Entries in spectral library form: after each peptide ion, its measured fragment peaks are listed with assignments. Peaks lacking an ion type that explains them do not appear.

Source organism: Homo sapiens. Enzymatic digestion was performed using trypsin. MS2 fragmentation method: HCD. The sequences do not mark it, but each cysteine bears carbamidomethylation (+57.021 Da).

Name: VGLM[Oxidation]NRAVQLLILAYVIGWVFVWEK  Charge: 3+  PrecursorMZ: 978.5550
136.076|2 <immonium Y>; 147.114|5 <y1>; 159.093|4 <immonium W>; 227.177|4 <internal-LL>; 258.146|4 <y2-H2O>; 276.156|3 <y2>; 316.132|2 <internal-WE>; 343.178|3 <internal-GWV>;
462.236|35 <y3>; 493.269|32 <b9^2+>; 541.303|4 <b10-NH3^2+>; 549.811|79 <b10^2+>; 561.307|23 <y4>; 606.353|94 <b11^2+>; 662.894|100 <b12^2+>; 708.376|28 <y5>;
719.437|52 <b13^2+>; 754.957|38 <b14^2+>; 758.403|5 <b7>; 807.444|5 <y6>; 993.523|23 <y7>; 1050.548|43 <y8>; 1098.617|11 <b10>; 1163.632|24 <y9>;
1211.697|15 <b11>; 1262.710|9 <y10>; 1324.779|5 <b12>; 1425.775|12 <y11>; 1496.795|8 <y12>
Posterior probability: 0.99

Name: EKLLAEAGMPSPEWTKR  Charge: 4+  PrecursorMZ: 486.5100
157.098|32 <internal-PS-CO>; 157.135|7 <internal-LA-CO>; 159.093|5 <immonium W>; 173.094|6 <internal-AE-CO>; 175.121|15 <y1>; 185.094|32 <internal-PS>; 185.130|5 <internal-LA>; 199.109|5 <internal-PE-CO>;
201.088|6 <internal-AE>; 227.104|14 <internal-PE>; 334.182|27 <y8^3+>; 353.222|6 <b3-H2O>; 371.234|5 <b3>; 404.266|7 <y3>; 408.725|100 <y6^2+>; 452.241|28 <y7^2+>;
491.765|6 <y8-H2O^2+>; 500.770|65 <y8^2+>; 537.349|4 <b5-H2O>; 590.348|25 <y4>; 719.390|20 <y5>; 794.442|13 <b8-H2O>; 812.456|8 <b8>; 816.447|69 <y6>;
903.480|21 <y7>; 1000.532|14 <y8>
Posterior probability: 0.99